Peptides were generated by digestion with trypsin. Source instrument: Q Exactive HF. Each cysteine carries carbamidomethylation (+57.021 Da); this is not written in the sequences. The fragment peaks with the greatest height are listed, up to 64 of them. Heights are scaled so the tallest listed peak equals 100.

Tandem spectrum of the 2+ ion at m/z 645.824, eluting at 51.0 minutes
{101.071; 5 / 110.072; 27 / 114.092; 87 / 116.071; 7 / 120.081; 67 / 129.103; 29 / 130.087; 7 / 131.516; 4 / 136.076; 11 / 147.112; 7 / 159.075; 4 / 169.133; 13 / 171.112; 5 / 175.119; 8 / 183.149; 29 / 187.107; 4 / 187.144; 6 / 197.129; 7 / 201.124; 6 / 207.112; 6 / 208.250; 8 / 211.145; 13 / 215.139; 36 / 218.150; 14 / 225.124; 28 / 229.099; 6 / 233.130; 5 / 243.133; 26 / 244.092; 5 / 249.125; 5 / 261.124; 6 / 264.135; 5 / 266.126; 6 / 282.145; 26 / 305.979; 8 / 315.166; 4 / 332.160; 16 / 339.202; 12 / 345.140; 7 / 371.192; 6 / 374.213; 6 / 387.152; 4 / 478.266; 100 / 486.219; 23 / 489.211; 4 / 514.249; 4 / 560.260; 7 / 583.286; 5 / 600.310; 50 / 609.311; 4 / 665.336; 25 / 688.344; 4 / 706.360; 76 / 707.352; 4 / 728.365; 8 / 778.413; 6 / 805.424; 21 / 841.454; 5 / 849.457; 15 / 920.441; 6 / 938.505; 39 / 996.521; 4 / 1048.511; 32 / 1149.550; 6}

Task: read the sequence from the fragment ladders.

Precursor: m/z 645.824; charge: 2+; neutral mass: 1289.633 Da.

From a start of water plus a proton (19.018), the y ions read from the C-terminal end:
y1 147.112: +128.094 = K
y2 218.150: +71.038 = A
y4 478.266: +260.116 = a gap (could be L/I + M(+15.99), or P + Y, in either order)
y5 609.311: +131.045 = M
y6 706.360: +97.049 = P
y7 805.424: +99.064 = V
y8 920.441: +115.017 = D
y? 1048.511: +128.070 = a gap (could be Q, or A + G, in either order)
y? 1149.550: +101.039 = T
MH+ exceeds the last y ion by 141.09, corresponding to V with the terminal +42.01

We read the b series from the N-terminus, starting from a proton (1.007):
b2 243.133: +242.126 = a gap (could be E + L/I, or K + N, in either order)
b? 371.192: +128.059 = a gap (could be Q, or A + G, in either order)
b? 486.219: +115.027 = D

Partial sequence: (ac)-VT[gap 128.059]DVPM[gap 260.116]AK.

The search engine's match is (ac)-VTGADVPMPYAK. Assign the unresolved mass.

128.059 = GA (calculated 128.059)
260.116 = PY (calculated 260.116)
Peptide mass: 1289.633 Da (calculated).

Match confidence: strong, 90%
Fragment ions:
* 147.112 = y1
* 218.150 = y2
* 478.266 = y4
* 609.311 = y5
* 706.360 = y6
* 805.424 = y7
* 920.441 = y8
* 1048.511 = y10
* 1149.550 = y11
* 243.133 = b2
* 371.192 = b4
* 486.219 = b5
* 129.103 = y1-H2O
* 130.087 = y1-NH3
* 201.124 = y2-NH3
* 225.124 = b2-H2O
* 282.145 = b3-H2O
* 114.092 = a1
* 215.139 = a2
* 159.075 = int. TG
* 169.133 = int. VP-CO
* 197.129 = int. VP
* 229.099 = int. PM
* 233.130 = int. PY-CO
* 244.092 = int. GAD
* 261.124 = int. PY
* 332.160 = int. PYA
* 345.140 = int. TGAD
* 136.076 = Imm-Y